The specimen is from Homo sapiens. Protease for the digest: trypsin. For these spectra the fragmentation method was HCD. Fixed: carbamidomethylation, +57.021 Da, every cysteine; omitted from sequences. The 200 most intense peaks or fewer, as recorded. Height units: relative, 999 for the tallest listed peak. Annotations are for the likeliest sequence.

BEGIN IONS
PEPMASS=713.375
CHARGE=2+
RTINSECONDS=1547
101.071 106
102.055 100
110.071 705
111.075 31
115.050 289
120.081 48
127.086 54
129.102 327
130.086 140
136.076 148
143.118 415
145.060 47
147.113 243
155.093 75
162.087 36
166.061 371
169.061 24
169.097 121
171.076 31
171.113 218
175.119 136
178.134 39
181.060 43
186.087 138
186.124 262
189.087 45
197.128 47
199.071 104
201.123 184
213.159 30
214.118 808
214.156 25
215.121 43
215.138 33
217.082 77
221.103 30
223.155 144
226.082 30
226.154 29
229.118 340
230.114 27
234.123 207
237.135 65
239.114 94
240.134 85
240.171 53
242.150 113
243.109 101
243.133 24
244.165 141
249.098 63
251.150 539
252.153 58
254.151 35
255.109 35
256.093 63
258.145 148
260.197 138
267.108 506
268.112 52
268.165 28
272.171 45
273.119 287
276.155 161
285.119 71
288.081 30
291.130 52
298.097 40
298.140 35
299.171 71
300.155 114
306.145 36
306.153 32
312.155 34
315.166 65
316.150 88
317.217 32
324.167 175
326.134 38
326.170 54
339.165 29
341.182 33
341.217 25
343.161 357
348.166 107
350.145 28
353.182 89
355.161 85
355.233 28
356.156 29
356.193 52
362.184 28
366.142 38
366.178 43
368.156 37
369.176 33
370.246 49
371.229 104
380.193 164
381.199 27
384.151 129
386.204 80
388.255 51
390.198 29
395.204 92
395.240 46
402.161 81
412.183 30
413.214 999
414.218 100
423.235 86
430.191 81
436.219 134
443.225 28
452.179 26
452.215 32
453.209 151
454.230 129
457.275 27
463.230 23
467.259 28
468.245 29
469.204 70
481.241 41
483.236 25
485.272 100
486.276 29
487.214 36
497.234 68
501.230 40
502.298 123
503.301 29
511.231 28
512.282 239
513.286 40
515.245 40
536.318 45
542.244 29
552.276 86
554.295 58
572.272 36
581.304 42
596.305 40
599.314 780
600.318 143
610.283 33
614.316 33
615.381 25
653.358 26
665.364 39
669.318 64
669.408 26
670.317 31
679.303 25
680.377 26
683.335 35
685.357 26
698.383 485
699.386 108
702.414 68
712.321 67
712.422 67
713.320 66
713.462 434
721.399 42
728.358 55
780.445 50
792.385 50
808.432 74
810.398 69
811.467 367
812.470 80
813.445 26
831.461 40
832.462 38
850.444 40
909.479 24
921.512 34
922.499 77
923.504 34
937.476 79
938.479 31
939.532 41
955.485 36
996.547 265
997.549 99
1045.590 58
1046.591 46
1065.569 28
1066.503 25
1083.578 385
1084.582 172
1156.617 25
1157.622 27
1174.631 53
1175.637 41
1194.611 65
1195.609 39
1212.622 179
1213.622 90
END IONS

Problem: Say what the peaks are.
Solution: {"147.113": "y1 +K", "276.155": "y2 +E", "413.214": "y3 +H", "512.282": "y4 +V", "599.314": "y5 +S", "698.383": "y6 +V", "811.467": "y7 +L", "939.532": "y8 +Q", "996.547": "y9 +G", "1083.578": "y10 +S", "1212.622": "y11 +E", "115.050": "b1 +(+43.01)-A", "214.118": "b2 +V", "343.161": "b3 +E", "430.191": "b4 +S", "487.214": "b5 +G", "728.358": "b7 +QL", "129.102": "y1-H2O", "130.086": "y1-NH3", "258.145": "y2-H2O", "395.204": "y3-H2O", "581.304": "y5-H2O", "680.377": "y6-H2O", "341.182": "y6-NH3^2+", "921.512": "y8-H2O", "922.499": "y8-NH3", "1065.569": "y10-H2O", "1194.611": "y11-H2O", "412.183": "b4-H2O", "469.204": "b5-H2O", "810.398": "b8-NH3", "186.124": "a2", "315.166": "a3", "145.060": "internal-SG", "186.087": "internal-GQ", "189.087": "internal-ES-CO", "199.071": "internal-ES-H2O", "201.123": "internal-VE-CO", "213.159": "internal-LV", "214.156": "internal-QL-CO", "217.082": "internal-ES", "229.118": "internal-VE", "237.135": "internal-VH", "239.114": "internal-HE-CO", "242.150": "internal-QL", "249.098": "internal-HE-H2O", "255.109": "internal-SGQ-H2O", "267.108": "internal-HE", "273.119": "internal-SGQ", "298.140": "internal-VES-H2O", "299.171": "internal-GQL", "306.153": "internal-SVH-H2O", "316.150": "internal-VES", "324.167": "internal-SVH", "341.217": "internal-QLV", "348.166": "internal-VHE-H2O", "366.178": "internal-VHE", "386.204": "internal-SGQL", "402.161": "internal-ESGQ", "423.235": "internal-VSVH", "453.209": "internal-SVHE", "101.071": "imm Q", "102.055": "imm E", "110.071": "imm H", "111.075": "imm H 13C", "215.121": "b2 13C", "268.112": "internal-HE 13C", "414.218": "y3 13C", "513.286": "y4 13C", "600.318": "y5 13C", "699.386": "y6 13C", "812.470": "y7 13C", "923.504": "y8-NH3 13C", "997.549": "y9 13C", "1084.582": "y10 13C", "1195.609": "y11-H2O 13C", "1213.622": "y11 13C"}

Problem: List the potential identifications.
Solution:
1. (+43.01)-AVESGQLVSVHEK, 0.99

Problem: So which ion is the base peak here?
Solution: m/z 413.214 is y3: the last 3 residues (HEK), charge 1+.

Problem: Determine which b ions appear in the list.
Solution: b1, b2, b3, b4, b5 and b7.